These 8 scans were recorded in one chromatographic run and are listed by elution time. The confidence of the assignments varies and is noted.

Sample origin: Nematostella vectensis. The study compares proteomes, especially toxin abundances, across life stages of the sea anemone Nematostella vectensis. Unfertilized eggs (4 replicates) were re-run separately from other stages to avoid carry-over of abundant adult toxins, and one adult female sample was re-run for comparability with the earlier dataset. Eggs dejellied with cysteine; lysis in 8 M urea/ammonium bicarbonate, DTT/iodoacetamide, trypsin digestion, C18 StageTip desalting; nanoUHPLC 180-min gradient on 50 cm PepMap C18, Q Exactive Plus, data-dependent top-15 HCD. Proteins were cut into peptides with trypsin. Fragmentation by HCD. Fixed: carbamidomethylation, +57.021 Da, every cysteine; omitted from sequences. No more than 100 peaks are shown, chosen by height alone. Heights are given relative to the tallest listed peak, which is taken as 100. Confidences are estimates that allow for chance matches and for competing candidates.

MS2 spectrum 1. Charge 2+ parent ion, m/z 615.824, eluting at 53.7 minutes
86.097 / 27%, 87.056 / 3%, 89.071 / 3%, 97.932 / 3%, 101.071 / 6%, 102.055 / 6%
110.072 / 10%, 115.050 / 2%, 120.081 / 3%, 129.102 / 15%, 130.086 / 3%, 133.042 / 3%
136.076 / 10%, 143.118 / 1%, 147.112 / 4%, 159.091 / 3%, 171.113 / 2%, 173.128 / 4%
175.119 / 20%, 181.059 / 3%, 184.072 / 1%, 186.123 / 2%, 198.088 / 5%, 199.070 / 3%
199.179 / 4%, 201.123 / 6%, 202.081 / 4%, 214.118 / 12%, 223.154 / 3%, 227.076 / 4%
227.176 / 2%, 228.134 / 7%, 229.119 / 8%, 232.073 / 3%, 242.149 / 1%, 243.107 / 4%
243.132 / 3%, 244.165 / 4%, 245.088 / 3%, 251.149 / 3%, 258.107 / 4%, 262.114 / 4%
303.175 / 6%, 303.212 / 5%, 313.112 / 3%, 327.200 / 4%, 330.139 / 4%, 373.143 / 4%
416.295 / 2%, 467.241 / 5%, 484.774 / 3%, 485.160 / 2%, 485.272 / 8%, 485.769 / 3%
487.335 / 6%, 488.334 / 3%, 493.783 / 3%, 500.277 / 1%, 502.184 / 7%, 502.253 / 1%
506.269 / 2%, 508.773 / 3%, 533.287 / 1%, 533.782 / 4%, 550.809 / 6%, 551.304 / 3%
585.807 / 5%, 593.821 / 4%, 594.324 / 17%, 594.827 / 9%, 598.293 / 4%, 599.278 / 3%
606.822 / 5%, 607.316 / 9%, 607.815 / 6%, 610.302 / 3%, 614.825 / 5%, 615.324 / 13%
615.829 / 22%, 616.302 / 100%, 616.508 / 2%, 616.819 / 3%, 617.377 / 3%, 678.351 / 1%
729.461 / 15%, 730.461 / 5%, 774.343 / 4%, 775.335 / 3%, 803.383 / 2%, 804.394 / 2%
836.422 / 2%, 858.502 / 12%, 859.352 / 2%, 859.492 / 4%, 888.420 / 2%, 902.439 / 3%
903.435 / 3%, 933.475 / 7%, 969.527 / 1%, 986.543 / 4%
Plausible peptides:
  (+43.01)-SNQEIEAIKR | fairly high
Modifications: carbamylation on the N-terminus
Fragment annotation: 86.097 [L/I immonium], 87.056 [N immonium], 101.071 [Q immonium], 102.055 [E immonium], 175.119 [y1], 227.076 [b2-H2O], 245.088 [b2], 303.212 [y2], 373.143 [b3], 416.295 [y3], 484.774 [y8-H2O 2+], 485.160 [b4-NH3], 485.272 [y8-NH3 2+], 487.335 [y4], 488.334 [y4 iso1], 493.783 [y8 2+], 502.184 [b4], 550.809 [y9 2+], 606.822 [parent-H2O 2+], 607.316 [parent-NH3 2+], 607.815 [parent-NH3 2+ iso1], 729.461 [y6], 730.461 [y6 iso1], 858.502 [y7], 969.527 [y8-NH3], 986.543 [y8]

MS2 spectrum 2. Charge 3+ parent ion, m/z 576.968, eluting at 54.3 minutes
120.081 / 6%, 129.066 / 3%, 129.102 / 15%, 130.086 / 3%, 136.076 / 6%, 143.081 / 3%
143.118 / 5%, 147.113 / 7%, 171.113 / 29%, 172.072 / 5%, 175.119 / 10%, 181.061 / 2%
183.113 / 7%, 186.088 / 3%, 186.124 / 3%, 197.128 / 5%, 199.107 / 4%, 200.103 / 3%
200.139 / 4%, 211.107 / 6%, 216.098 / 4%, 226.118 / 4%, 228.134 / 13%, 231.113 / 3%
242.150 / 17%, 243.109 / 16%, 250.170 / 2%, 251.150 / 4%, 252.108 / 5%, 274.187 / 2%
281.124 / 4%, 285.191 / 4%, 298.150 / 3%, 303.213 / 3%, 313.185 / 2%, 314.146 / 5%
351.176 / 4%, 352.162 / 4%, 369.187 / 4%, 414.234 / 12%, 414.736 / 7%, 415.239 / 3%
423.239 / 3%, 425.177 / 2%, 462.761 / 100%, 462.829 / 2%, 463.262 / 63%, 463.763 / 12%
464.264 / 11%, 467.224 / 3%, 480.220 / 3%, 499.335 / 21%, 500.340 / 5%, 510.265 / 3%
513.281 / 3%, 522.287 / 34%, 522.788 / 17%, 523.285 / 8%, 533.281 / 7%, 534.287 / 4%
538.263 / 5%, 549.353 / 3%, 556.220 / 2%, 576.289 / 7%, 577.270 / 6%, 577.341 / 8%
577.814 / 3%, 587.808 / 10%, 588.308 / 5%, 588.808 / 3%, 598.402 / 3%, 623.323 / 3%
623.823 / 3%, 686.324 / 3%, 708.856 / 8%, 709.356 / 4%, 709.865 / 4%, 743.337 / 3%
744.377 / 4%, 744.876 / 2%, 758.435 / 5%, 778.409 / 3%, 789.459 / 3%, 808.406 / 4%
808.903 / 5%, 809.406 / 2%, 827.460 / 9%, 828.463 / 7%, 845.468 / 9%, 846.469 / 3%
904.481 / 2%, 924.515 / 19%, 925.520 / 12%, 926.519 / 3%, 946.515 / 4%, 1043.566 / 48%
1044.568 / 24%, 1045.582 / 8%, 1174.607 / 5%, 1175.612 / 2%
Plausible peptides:
  LGAAGNAMPTSCVPVKR | high
Modifications: only the fixed ones
Fragment annotation: 129.066 [internal GA], 143.081 [internal AA], 143.118 [a2], 171.113 [b2], 172.072 [internal GN], 175.119 [y1], 186.088 [internal NA], 197.128 [internal VP], 199.107 [internal PT], 200.103 [internal GAA], 242.150 [b3], 243.109 [internal AGN], 250.170 [y4 2+], 285.191 [a4], 303.213 [y2], 313.185 [b4], 314.146 [internal AAGN], 414.234 [y7-H2O 2+], 414.736 [y7-H2O 2+ iso1], 415.239 [y7-H2O 2+ iso2], 423.239 [y7 2+], 467.224 [b6-NH3], 499.335 [y4], 500.340 [y4 iso1], 513.281 [y9-H2O 2+], 522.287 [y9 2+], 522.788 [y9 2+ iso1], 523.285 [y9 2+ iso2], 538.263 [b7-NH3], 587.808 [y10 2+], 588.308 [y10 2+ iso1], 588.808 [y10 2+ iso2], 598.402 [y5], 623.323 [y11 2+], 623.823 [y11 2+ iso1], 686.324 [b8], 708.856 [y13 2+], 709.356 [y13 2+ iso1], 744.377 [y14 2+], 744.876 [y14 2+ iso1], 758.435 [y6], 808.406 [y16 2+], 808.903 [y16 2+ iso1], 809.406 [y16 2+ iso2], 827.460 [y7-H2O], 828.463 [y7-H2O iso1], 845.468 [y7], 846.469 [y7 iso1], 946.515 [y8], 1043.566 [y9], 1044.568 [y9 iso1], 1174.607 [y10], 1175.612 [y10 iso1]

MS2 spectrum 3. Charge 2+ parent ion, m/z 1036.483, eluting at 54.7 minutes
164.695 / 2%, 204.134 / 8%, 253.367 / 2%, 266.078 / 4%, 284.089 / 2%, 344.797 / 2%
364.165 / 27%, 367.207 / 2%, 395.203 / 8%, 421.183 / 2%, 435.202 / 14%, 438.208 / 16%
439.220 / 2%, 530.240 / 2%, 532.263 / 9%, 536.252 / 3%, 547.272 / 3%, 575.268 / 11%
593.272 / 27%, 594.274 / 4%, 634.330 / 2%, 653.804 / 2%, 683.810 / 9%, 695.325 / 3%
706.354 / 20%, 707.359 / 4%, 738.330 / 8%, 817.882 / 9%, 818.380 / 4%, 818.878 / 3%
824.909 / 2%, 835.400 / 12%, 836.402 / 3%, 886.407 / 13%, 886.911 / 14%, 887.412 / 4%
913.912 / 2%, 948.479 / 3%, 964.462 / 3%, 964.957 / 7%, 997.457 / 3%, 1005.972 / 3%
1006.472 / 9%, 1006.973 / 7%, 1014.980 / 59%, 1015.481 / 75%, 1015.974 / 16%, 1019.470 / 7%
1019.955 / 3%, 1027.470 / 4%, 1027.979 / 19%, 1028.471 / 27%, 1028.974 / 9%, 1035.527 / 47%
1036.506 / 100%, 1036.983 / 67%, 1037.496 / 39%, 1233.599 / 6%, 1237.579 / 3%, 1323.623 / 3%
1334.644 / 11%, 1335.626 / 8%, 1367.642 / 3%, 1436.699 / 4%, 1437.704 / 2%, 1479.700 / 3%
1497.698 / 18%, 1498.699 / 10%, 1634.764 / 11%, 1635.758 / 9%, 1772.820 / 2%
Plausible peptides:
  (+43.01)-TGVHHYTGNNIELGTACGK | medium
Fragment annotation: 204.134 [y2], 364.165 [y3], 435.202 [y4], 438.208 [b4], 536.252 [y5], 547.272 [a5], 575.268 [b5], 593.272 [y6], 594.274 [y6 iso1], 683.810 [b12 2+], 706.354 [y7], 707.359 [y7 iso1], 738.330 [b6], 817.882 [y15 2+], 818.380 [y15 2+ iso1], 818.878 [y15 2+ iso2], 835.400 [y8], 836.402 [y8 iso1], 886.407 [y16 2+], 886.911 [y16 2+ iso1], 887.412 [y16 2+ iso2], 948.479 [y9], 964.462 [y18 2+], 964.957 [y18 2+ iso1], 1027.470 [parent-H2O 2+], 1027.979 [parent-NH3 2+], 1233.599 [y12], 1237.579 [b11], 1334.644 [y13], 1479.700 [b13], 1497.698 [y14], 1498.699 [y14 iso1], 1634.764 [y15], 1635.758 [y15 iso1]

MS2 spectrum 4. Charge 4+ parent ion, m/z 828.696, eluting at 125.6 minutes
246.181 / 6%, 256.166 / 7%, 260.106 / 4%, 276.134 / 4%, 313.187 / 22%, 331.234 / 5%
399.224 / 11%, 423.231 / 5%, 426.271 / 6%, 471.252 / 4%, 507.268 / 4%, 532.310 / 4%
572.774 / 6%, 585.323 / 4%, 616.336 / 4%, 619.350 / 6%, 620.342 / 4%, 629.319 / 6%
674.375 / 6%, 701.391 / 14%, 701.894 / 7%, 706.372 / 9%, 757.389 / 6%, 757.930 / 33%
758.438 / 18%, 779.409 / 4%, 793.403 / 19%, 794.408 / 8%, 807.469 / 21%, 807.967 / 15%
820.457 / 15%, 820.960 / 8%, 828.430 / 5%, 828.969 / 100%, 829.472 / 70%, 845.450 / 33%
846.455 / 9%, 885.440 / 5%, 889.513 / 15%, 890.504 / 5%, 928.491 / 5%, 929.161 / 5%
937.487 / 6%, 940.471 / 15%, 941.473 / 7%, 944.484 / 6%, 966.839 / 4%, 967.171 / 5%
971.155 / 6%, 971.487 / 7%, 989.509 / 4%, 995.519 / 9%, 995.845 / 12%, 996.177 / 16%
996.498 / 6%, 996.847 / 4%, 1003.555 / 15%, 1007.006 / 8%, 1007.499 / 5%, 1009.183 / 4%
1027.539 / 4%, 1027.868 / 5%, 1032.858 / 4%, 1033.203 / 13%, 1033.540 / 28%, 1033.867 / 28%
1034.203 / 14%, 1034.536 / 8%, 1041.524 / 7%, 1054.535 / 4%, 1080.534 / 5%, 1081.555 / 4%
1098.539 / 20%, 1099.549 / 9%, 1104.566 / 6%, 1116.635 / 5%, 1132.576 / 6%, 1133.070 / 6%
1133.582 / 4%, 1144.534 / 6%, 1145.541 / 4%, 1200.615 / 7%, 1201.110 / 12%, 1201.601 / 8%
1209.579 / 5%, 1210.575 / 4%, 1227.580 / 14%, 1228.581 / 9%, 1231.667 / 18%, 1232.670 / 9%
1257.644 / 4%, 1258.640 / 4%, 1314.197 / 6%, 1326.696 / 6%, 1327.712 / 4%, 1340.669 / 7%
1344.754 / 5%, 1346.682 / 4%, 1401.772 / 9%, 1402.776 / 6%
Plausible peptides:
  LVLSDGVLIHTSAMLATQLNDKVTDGEIEVK selected as M+2 | fairly high
Modifications: none
Fragment annotation: 246.181 [y2], 585.323 [b6], 674.375 [y6], 928.491 [y17-NH3 2+], 989.509 [y9], 995.519 [y28 3+], 995.845 [y28 3+ iso1], 996.177 [y28 3+ iso2], 1033.203 [y29 3+], 1033.540 [y29 3+ iso1], 1033.867 [y29 3+ iso2], 1034.203 [y29 3+ iso3], 1081.555 [y20 2+], 1200.615 [y22 2+], 1201.110 [y22 2+ iso1], 1201.601 [y22 2+ iso2], 1346.682 [y12]

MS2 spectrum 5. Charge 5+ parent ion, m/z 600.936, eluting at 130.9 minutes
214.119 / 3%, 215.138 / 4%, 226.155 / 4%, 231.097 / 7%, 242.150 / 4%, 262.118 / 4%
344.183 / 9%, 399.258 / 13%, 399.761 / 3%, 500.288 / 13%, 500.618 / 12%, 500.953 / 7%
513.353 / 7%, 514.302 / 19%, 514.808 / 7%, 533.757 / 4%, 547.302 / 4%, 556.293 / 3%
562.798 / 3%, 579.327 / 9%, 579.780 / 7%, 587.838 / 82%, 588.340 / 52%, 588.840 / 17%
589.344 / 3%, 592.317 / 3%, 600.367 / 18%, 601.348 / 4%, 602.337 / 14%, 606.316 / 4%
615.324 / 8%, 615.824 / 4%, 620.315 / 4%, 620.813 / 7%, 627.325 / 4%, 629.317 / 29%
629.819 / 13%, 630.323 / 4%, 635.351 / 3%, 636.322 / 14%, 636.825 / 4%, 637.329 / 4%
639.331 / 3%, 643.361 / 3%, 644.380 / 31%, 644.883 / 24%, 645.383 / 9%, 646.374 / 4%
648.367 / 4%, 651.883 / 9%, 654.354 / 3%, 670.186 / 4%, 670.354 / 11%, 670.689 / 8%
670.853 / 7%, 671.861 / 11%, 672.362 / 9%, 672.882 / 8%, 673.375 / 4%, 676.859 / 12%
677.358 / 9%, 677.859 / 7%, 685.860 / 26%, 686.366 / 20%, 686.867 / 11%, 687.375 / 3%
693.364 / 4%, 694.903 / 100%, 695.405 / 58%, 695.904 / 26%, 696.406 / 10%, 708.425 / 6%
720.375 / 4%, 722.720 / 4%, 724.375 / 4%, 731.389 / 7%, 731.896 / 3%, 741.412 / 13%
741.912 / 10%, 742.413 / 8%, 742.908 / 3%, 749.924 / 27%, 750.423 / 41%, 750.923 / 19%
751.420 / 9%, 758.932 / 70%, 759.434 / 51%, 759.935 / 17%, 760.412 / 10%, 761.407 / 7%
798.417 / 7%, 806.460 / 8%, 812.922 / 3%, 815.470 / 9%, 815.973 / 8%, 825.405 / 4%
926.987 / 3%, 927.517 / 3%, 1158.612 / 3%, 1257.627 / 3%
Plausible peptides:
  VPKQGPCFLTELIQTIFTEQRPKIR selected as M+1 | fairly high
Modifications: only the fixed ones
Fragment annotation: 215.138 [internal LT], 226.155 [internal PK], 231.097 [internal TE], 242.150 [internal IQ], 344.183 [internal LTE], 399.258 [y6 2+], 399.761 [y6 2+ iso1], 513.353 [y4], 514.302 [y8 2+], 514.808 [y8 2+ iso1], 579.327 [y9-NH3 2+], 587.838 [y9 2+], 588.340 [y9 2+ iso1], 588.840 [y9 2+ iso2], 589.344 [y9 2+ iso3], 620.315 [b11-H2O 2+], 620.813 [b11-H2O 2+ iso1], 629.317 [b11 2+], 629.819 [b11 2+ iso1], 630.323 [b11 2+ iso2], 644.380 [y10 2+], 644.883 [y10 2+ iso1], 645.383 [y10 2+ iso2], 676.859 [b12-H2O 2+], 677.358 [b12-H2O 2+ iso1], 677.859 [b12-H2O 2+ iso2], 685.860 [b12 2+], 686.366 [b12 2+ iso1], 686.867 [b12 2+ iso2], 687.375 [b12 2+ iso3], 694.903 [y11 2+], 695.405 [y11 2+ iso1], 695.904 [y11 2+ iso2], 696.406 [y11 2+ iso3], 749.924 [y12-H2O 2+], 750.423 [y12-NH3 2+], 750.923 [y12-NH3 2+ iso1], 751.420 [y12-NH3 2+ iso2], 758.932 [y12 2+], 759.434 [y12 2+ iso1], 759.935 [y12 2+ iso2], 815.470 [y13 2+], 815.973 [y13 2+ iso1], 1257.627 [b11]

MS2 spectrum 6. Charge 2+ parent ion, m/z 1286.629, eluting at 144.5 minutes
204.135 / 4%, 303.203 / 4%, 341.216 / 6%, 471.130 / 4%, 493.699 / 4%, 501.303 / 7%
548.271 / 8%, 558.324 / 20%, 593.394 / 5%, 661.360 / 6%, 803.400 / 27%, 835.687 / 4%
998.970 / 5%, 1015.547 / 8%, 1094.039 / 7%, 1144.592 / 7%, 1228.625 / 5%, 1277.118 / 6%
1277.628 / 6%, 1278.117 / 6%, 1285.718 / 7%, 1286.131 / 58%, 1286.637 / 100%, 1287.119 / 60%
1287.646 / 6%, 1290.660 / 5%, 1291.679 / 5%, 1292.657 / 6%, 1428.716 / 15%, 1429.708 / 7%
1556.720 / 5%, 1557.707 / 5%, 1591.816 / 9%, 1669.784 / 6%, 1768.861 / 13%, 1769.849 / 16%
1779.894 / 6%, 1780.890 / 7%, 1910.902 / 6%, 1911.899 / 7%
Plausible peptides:
  GVLDYLMSTYHFEIVGGMGPTVGK selected as M+1 | high
Modifications: none
Fragment annotation: 204.135 [y2], 303.203 [y3], 501.303 [y5], 548.271 [b5], 558.324 [y6], 661.360 [b6], 803.400 [y9], 1015.547 [y11], 1094.039 [y20 2+], 1144.592 [y12], 1277.118 [parent-H2O 2+], 1277.628 [parent-H2O 2+ iso1], 1286.131 [parent 2+], 1286.637 [parent 2+ iso1], 1428.716 [y14], 1429.708 [y14 iso1], 1556.720 [b13], 1591.816 [y15], 1669.784 [b14], 1768.861 [b15], 1769.849 [b15 iso1], 1779.894 [y17], 1780.890 [y17 iso1], 1910.902 [y18], 1911.899 [y18 iso1]

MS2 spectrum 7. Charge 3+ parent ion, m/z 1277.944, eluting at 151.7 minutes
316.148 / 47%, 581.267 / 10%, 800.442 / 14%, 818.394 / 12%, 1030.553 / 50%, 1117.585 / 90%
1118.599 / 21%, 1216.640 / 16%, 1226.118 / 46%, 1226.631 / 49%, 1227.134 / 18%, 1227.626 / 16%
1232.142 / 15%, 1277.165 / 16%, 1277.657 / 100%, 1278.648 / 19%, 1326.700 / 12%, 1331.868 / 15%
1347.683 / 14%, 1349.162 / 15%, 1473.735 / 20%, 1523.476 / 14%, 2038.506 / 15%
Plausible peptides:
  SDLFFCDYSLMPLFVQENYLMVSPSQASGDLKK selected as M+2 | low
Fragment annotation: 316.148 [b3], 1030.553 [y10], 1117.585 [y11], 1216.640 [y12], 1226.118 [y22 2+], 1347.683 [y13]

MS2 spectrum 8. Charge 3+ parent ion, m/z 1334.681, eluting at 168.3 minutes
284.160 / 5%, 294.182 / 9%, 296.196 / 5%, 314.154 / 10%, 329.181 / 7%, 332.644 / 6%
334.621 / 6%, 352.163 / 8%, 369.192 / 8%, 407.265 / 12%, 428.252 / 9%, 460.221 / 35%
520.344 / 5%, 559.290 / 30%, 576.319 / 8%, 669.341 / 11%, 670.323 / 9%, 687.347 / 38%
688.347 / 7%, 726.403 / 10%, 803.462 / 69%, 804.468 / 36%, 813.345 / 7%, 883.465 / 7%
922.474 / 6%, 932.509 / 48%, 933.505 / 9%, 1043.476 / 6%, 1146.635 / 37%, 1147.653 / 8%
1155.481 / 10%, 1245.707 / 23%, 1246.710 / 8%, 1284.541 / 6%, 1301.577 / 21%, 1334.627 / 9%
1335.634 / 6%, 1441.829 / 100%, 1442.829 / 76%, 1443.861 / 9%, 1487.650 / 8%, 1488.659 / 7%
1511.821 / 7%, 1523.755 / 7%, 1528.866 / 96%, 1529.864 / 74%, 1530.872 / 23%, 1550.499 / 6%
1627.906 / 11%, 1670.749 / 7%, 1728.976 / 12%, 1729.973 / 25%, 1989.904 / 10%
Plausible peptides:
  MSLQVQPVDENFNNLEEWVTVSPVVTLEPADIIFK selected as M+1 | medium
Fragment annotation: 284.160 [internal VSP], 294.182 [y2], 296.196 [internal PVV], 314.154 [b3-H2O], 329.181 [internal SLQ], 407.265 [y3], 428.252 [internal SLQV], 460.221 [b4], 520.344 [y4], 559.290 [b5], 669.341 [b6-H2O], 670.323 [b6-NH3], 687.347 [b6], 688.347 [b6 iso1], 803.462 [y7], 804.468 [y7 iso1], 883.465 [b8], 932.509 [y8], 933.505 [y8 iso1], 1146.635 [y10], 1245.707 [y11], 1246.710 [y11 iso1], 1441.829 [y13], 1442.829 [y13 iso1], 1511.821 [y14-NH3], 1528.866 [y14], 1529.864 [y14 iso1], 1530.872 [y14 iso2], 1627.906 [y15], 1728.976 [y16], 1729.973 [y16 iso1]